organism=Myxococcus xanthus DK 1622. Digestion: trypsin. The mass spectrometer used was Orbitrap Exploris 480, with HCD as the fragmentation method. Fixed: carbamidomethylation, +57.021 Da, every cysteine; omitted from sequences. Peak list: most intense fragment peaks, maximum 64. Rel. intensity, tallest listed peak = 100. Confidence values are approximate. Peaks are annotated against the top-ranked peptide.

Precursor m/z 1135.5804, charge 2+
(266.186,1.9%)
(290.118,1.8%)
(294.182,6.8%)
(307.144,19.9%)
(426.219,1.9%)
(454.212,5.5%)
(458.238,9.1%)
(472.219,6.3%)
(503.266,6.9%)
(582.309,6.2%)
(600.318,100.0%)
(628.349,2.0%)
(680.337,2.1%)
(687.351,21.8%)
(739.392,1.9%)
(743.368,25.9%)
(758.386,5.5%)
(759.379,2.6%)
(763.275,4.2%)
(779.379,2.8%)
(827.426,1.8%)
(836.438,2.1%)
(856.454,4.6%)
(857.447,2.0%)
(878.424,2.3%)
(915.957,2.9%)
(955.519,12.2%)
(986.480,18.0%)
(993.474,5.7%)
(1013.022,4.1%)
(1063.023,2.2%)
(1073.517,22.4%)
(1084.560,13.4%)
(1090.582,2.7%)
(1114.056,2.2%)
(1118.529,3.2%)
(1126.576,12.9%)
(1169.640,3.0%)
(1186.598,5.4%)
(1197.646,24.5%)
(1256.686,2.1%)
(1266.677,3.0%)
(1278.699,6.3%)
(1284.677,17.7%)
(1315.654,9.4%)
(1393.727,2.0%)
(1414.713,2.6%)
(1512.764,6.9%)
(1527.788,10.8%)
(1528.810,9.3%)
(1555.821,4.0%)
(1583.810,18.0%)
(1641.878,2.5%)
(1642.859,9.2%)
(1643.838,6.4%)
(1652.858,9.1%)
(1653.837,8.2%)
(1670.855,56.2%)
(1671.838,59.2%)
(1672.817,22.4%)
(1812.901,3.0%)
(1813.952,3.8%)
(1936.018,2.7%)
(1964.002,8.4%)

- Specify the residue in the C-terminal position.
  It is lysine (K).

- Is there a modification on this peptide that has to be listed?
  None.

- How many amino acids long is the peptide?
  21 amino acid residues.

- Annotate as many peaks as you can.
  {"600.318": "y5", "1670.855": "b16", "743.368": "b7", "1197.646": "b11", "1073.517": "y10", "687.351": "y6", "307.144": "y2", "986.480": "y9", "1583.810": "b15", "1284.677": "b12", "1084.560": "b10", "1126.576": "prec-H2O(2+)", "955.519": "b9", "1527.788": "y14", "1315.654": "y12", "458.238": "b4", "1964.002": "b19", "1653.837": "b16-NH3", "503.266": "y4", "1512.764": "b14", "294.182": "PPV internal", "454.212": "PPVC internal", "758.386": "y7", "1186.598": "y11", "856.454": "b8", "1555.821": "a15", "1812.901": "y17", "1266.677": "b12-H2O", "1936.018": "a19", "1414.713": "y13", "1256.686": "a12", "628.349": "b6", "290.118": "y2-NH3"}

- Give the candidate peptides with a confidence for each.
  1. ARTEGLDLVEISPMASPPVCK: very strong

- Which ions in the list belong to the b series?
  b4, b6, b7, b8, b9, b10, b11, b12, b14, b15, b16 and b19.

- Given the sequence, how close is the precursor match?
  Theoretical m/z 1135.5796; mass error +0.7 ppm.